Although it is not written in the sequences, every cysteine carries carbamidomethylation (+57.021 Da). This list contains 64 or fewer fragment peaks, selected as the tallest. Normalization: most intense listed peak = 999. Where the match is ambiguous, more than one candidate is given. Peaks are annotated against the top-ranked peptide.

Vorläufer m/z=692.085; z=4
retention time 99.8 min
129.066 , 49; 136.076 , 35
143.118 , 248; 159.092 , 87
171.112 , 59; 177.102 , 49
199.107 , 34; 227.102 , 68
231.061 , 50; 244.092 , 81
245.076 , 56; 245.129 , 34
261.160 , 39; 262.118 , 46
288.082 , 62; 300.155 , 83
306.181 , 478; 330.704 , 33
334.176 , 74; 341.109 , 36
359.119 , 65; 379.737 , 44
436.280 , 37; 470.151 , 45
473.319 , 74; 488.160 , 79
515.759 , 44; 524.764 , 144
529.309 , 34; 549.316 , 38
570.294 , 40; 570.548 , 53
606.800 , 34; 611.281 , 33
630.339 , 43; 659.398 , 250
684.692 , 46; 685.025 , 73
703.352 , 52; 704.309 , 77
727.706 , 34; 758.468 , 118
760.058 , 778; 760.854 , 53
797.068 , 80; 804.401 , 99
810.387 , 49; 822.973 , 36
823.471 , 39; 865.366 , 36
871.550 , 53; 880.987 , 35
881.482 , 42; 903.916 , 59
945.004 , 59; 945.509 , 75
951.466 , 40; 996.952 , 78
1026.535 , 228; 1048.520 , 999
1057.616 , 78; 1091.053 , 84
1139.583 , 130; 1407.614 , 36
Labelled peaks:
m/z 473.319: y4
m/z 659.398: y5 +W
m/z 758.468: y6 +V
m/z 379.737: y6²⁺
m/z 871.550: y7 +L
m/z 436.280: y7²⁺
m/z 1057.616: y9 +GE
m/z 529.309: y9²⁺
m/z 822.973: y15²⁺
m/z 945.004: y17²⁺ +ED
m/z 630.339: y17³⁺
m/z 1026.535: y18²⁺ +Y
m/z 684.692: y18³⁺
m/z 1091.053: y19²⁺ +E
m/z 727.706: y19³⁺
m/z 1139.583: y20²⁺ +P
m/z 760.058: y20³⁺
m/z 129.066: b2 +AG
m/z 244.092: b3 +D
m/z 359.119: b4 +D
m/z 488.160: b5 +E
m/z 341.109: b4-H2O
m/z 470.151: b5-H2O
m/z 143.118: int. GI-CO
m/z 171.112: int. GI
m/z 199.107: int. EP-CO
m/z 227.102: int. EP
m/z 231.061: int. DD
m/z 245.076: int. DE
m/z 262.118: int. GFG
m/z 288.082: int. GDD
m/z 300.155: int. IGE
m/z 136.076: imm(Y)
m/z 159.092: imm(W)
m/z 685.025: y18³⁺ M+1
m/z 823.471: y15²⁺ M+1
m/z 945.509: y17²⁺ M+1
Proposed peptides:
1. AGDDEPEYEDGRGFGIGELVWGKLR	99%
Modified residues: none | Chemical formula: C122H181N33O41 | Intensity explained: 55% | Bonds covered: 13 of 24 | Protein: DNA (cytosine-5)-methyltransferase 3A (DNMT3A, Q9Y6K1) | Protein positions: 277-301 | Measured neutral mass: 2764.311 Da | Stretches of unproven order: A1-G2, E9-D10, G11-I16, G17-E18, G22-R25

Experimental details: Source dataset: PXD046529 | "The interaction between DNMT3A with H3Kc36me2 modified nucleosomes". This sample is of Homo sapiens origin. DNMT3A1(1-427):H3Kc36me2 nucleosome complex cross-linked with EDC/sulfo-NHS, high-MW SDS-PAGE bands excised, trypsin digested, StageTip desalted; EASY-Spray 50 cm C18 nanoLC, Orbitrap Fusion Lumos, DDA, HCD, high/high acquisition. Conditions of this sample: material: recombinant DNMT3A1 (1-427) in complex with H3Kc36me2 nucleosomes; treatment: EDC/sulfo-NHS cross-linking; extract: gel bands above DNMT3A1 1-427, tryptic digest. The proteins underwent trypsin digestion. Acquisition was done on Orbitrap Fusion Lumos.